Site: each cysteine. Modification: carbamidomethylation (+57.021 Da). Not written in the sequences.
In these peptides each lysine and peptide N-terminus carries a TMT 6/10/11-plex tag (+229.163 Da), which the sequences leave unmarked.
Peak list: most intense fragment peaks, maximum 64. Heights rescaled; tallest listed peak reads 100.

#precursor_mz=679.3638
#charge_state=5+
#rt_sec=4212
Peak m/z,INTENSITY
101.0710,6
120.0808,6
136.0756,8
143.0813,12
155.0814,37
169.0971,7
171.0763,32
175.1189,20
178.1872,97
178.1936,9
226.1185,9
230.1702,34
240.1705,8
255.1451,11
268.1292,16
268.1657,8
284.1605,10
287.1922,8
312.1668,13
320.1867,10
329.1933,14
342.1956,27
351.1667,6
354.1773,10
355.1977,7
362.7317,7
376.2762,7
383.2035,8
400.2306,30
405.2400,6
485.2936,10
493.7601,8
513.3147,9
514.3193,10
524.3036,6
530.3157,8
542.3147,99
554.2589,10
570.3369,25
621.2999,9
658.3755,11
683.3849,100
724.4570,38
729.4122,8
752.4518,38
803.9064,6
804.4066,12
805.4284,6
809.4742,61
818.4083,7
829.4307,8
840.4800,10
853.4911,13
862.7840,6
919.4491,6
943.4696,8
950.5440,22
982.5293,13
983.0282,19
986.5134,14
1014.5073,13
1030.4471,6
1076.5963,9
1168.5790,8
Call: GPTGPIGPP[Oxidation]GPAGQP[Oxidation]GDKGEGGAPGLP[Oxidation]GIAGPR 0.35
Matched peaks:
101.0710  Imm-Q
143.0813  int P[Oxidation]G-CO
155.0814  int GP
169.0971  int PA
171.0763  int P[Oxidation]G
175.1189  y1
226.1185  int GPA
230.1702  cleaved tag
255.1451  y2-NH3
268.1292  int GPP[Oxidation]
268.1657  int GPI
284.1605  int GLP[Oxidation]
287.1922  b1
312.1668  y3-NH3
329.1933  y3
342.1956  y7++
354.1773  int PAGQ
355.1977  int P[Oxidation]GIA
383.2035  y4-NH3
400.2306  y4
485.2936  b3
513.3147  y5
514.3193  a4
524.3036  b4-H2O
530.3157  int GDK
542.3147  b4
570.3369  y6
683.3849  y7
724.4570  a6
752.4518  b6
809.4742  b7
829.4307  int P[Oxidation]GDKGE
853.4911  y9
950.5440  y10
982.5293  y19++
983.0282  y19++ 13C
1076.5963  b10

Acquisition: The biological material was derived from Homo sapiens. The digesting enzyme was trypsin. How were the spectra acquired? On Q Exactive, using HCD.